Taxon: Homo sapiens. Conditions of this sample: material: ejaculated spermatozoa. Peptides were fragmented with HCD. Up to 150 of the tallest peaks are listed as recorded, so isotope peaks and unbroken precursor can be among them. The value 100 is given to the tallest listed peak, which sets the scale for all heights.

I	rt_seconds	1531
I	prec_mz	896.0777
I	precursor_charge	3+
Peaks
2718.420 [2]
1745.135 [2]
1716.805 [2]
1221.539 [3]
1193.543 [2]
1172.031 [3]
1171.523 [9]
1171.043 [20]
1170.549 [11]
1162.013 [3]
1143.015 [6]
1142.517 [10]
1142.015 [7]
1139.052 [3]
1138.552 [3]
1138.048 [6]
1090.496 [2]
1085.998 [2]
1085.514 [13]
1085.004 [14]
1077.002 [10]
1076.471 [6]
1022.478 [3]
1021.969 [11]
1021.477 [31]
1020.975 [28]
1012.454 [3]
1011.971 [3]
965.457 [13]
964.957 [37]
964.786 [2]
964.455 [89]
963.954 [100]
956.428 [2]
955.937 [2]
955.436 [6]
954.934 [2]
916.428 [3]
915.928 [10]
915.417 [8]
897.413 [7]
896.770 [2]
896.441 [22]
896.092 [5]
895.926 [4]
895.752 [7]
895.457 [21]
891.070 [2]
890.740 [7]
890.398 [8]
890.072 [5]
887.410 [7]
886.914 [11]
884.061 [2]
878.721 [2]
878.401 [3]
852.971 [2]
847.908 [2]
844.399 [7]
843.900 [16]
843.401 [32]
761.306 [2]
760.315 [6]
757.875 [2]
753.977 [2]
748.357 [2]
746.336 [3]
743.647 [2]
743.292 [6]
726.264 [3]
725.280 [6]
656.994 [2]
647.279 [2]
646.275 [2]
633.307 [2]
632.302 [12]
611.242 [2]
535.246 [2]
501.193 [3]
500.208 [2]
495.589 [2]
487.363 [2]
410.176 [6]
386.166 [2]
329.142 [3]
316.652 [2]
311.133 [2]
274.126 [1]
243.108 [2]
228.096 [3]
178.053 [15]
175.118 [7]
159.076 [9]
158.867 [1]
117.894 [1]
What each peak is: 175.118 [y1], 535.246 [y5], 632.302 [y6], 316.652 [y6 2+], 746.336 [y7], 1090.496 [y10], 843.401 [y16 2+], 886.914 [y17 2+], 915.417 [y18 2+], 963.954 [y19 2+], 1020.975 [y20 2+], 1085.004 [y21 2+], 1142.015 [y22 2+], 1170.549 [y23 2+], 159.076 [b2], 646.275 [b7], 760.315 [b8], 748.357 [b16 2+], 1076.471 [b22 2+], 878.401 [y17-NH3 2+], 954.934 [y19-H2O 2+], 955.436 [y19-NH3 2+], 1011.971 [y20-H2O 2+], 1012.454 [y20-NH3 2+], 1162.013 [y23-NH3 2+], 228.096 [b3-H2O], 329.142 [b4-H2O], 386.166 [b5-H2O], 500.208 [b6-H2O], 501.193 [b6-NH3], 743.292 [b8-NH3], 890.072 [p-H2O 3+], 243.108 [internal NQ], 633.307 [y6 13C], 843.900 [y16 2+ 13C], 844.399 [y16 2+ 13C2], 887.410 [y17 2+ 13C], 955.937 [y19-NH3 2+ 13C], 964.455 [y19 2+ 13C], 964.957 [y19 2+ 13C2], 965.457 [y19 2+ 13C3], 1021.477 [y20 2+ 13C], 1085.514 [y21 2+ 13C], 1142.517 [y22 2+ 13C], 1143.015 [y22 2+ 13C2], 1171.043 [y23 2+ 13C]
Rank 1: TGSTGNQNPGSPRPGSTGTWNPGSSER [99%]
Mods: none; Formula: C108H168N38O43; Theoretical neutral mass: 2685.2127 Da; Error: -0.5 ppm; Share of listed intensity explained: 72%; Protein match: Fibrinogen alpha chain (FGA, P02671); Protein's organism: Homo sapiens; Order taken from the database: T1-G2, S3-T4, P12-S16, G18-W20, G23-E26